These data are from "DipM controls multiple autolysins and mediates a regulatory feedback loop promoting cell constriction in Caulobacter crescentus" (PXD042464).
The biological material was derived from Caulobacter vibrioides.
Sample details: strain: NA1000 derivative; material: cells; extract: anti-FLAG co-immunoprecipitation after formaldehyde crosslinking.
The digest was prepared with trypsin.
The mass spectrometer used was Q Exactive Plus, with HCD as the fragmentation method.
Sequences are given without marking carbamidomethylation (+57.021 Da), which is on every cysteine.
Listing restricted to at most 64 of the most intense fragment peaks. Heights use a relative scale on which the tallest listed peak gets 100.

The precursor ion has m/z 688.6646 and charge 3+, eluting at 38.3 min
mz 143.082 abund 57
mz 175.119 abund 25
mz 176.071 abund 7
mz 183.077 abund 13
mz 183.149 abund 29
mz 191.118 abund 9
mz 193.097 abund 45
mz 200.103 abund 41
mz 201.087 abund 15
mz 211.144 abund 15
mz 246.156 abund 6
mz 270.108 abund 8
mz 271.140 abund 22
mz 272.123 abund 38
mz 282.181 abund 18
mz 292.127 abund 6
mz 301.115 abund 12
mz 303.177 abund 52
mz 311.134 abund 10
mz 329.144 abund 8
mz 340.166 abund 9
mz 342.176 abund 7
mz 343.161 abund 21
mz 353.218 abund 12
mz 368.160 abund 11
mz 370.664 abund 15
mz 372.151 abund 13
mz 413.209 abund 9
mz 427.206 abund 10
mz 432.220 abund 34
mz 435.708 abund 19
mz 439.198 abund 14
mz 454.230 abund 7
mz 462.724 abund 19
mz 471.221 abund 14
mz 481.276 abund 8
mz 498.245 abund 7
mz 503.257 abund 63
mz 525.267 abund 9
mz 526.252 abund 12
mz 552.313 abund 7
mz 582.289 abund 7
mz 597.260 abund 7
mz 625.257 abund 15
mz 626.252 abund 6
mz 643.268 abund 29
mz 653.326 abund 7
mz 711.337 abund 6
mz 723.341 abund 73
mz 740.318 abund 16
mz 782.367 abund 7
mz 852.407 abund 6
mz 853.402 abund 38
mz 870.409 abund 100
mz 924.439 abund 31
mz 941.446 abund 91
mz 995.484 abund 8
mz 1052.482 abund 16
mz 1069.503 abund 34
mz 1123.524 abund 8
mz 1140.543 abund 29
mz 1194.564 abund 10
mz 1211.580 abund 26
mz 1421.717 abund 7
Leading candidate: no reliable match
Precursor neutral mass: 2062.972 Da